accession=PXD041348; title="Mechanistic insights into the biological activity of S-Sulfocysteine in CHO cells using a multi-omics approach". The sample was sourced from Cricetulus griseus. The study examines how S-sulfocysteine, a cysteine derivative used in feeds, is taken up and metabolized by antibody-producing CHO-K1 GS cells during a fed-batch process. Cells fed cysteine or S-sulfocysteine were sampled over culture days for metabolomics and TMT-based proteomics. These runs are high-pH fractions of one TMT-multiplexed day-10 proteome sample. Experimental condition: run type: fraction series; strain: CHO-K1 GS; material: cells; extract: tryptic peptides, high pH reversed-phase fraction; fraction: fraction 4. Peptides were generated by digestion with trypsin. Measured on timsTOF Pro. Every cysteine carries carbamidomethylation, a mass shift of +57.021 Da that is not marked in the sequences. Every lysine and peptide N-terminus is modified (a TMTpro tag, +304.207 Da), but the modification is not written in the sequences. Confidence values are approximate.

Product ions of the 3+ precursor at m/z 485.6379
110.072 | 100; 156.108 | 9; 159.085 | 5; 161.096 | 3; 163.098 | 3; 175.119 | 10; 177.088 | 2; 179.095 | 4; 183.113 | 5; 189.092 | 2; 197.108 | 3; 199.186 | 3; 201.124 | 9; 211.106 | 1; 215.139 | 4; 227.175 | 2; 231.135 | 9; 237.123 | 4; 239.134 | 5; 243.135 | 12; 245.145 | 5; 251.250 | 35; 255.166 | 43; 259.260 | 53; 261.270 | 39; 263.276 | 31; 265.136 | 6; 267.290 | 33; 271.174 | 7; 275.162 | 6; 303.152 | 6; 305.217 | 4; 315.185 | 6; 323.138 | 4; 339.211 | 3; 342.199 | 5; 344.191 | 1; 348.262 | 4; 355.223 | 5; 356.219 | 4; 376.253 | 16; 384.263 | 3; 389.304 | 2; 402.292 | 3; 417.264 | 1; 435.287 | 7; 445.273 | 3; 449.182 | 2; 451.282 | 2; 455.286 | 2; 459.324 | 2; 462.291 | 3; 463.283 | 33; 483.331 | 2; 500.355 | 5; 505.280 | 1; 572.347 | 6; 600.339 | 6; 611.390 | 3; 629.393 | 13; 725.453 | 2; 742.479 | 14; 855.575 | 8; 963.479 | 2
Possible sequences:
1. ASHLLEVLLR [near certain]
Mods: only the fixed ones
Formula: C60[13C]7H116N16[15N]2O17
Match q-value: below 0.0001
Protein match: CCAAT/enhancer-binding protein zeta (Cebpz, G3HX93)
Position in protein: 401-410
Precursor neutral mass: 1453.892 Da
Peak identities: 110.07 is immonium H, 175.12 is y1, 271.17 is y2-NH3, 342.20 is LEV internal, 348.26 is a1, 356.22 is LLE internal, 376.25 is b1, 384.26 is y3-NH3, 435.29 is a2, 445.27 is b2-H2O, 455.29 is LLEV internal, 463.28 is b2, 483.33 is y4-NH3, 500.36 is y4, 572.35 is a3, 600.34 is b3, 611.39 is y5-H2O, 629.39 is y5, 725.45 is y6-NH3, 742.48 is y6, 855.58 is y7